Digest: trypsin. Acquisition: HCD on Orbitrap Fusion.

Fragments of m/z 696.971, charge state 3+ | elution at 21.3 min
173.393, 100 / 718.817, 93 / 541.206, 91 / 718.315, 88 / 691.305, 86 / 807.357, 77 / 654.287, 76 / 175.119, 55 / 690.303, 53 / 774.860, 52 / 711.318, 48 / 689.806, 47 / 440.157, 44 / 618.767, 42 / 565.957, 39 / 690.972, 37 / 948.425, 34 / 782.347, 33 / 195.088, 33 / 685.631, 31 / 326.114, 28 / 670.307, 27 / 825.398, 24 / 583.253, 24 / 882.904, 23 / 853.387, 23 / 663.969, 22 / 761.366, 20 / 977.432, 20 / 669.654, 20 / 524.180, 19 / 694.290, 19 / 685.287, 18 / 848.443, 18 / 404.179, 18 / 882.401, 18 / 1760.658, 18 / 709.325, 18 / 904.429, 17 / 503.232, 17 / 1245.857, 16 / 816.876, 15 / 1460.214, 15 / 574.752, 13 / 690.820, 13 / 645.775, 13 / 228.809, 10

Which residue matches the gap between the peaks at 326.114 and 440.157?
The interval measures 114.043 and matches asparagine (N), residue mass 114.043.

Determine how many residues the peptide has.
It contains 20 residues.

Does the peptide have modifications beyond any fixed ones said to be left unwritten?
Affirmative: carbamidomethylation on C11 and trioxidation on C19.

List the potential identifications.
- HGPTYGGHPTC[Carbamidomethyl]AAAGLTNC[Trioxidation]R 90%

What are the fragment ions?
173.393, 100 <n/a> / 718.817, 93 <b15++ iso1> / 541.206, 91 <y4> / 718.315, 88 <b15++> / 691.305, 86 <prec-NH3+++> / 807.357, 77 <b8> / 654.287, 76 <y5> / 175.119, 55 <y1> / 690.303, 53 <b14++ iso1> / 774.860, 52 <b16++> / 711.318, 48 <y6> / 689.806, 47 <b14++> / 440.157, 44 <y3> / 618.767, 42 <b12++> / 565.957, 39 <n/a> / 690.972, 37 <prec-H2O+++> / 948.425, 34 <n/a> / 782.347, 33 <y7> / 195.088, 33 <b2> / 685.631, 31 <n/a> / 326.114, 28 <y2> / 670.307, 27 <n/a> / 825.398, 24 <n/a> / 583.253, 24 <b11++> / 882.904, 23 <b18++ iso1> / 853.387, 23 <y8> / 663.969, 22 <n/a> / 761.366, 20 <n/a> / 977.432, 20 <n/a> / 669.654, 20 <n/a> / 524.180, 19 <y4-NH3> / 694.290, 19 <y6-NH3> / 685.287, 18 <n/a> / 848.443, 18 <n/a> / 404.179, 18 <b8++> / 882.401, 18 <b18++> / 1760.658, 18 <n/a> / 709.325, 18 <n/a> / 904.429, 17 <n/a> / 503.232, 17 <b10++> / 1245.857, 16 <n/a> / 816.876, 15 <n/a> / 1460.214, 15 <n/a> / 574.752, 13 <n/a> / 690.820, 13 <n/a> / 645.775, 13 <n/a> / 228.809, 10 <n/a>

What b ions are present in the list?
b2, b8, b10, b11, b12, b14, b15, b16 and b18.

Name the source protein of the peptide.
L-lysine--8-amino-7-oxononanoate transaminase (bioK2, A0A0D8FS89), residues 288 to 307.

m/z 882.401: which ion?
The ion b18++ gives the peak at m/z 882.401; it corresponds to the first 18 residues (HGPTYGGHPTCAAAGLTN), charge 2+.

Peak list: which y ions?
y1, y2, y3, y4, y5, y6, y7 and y8.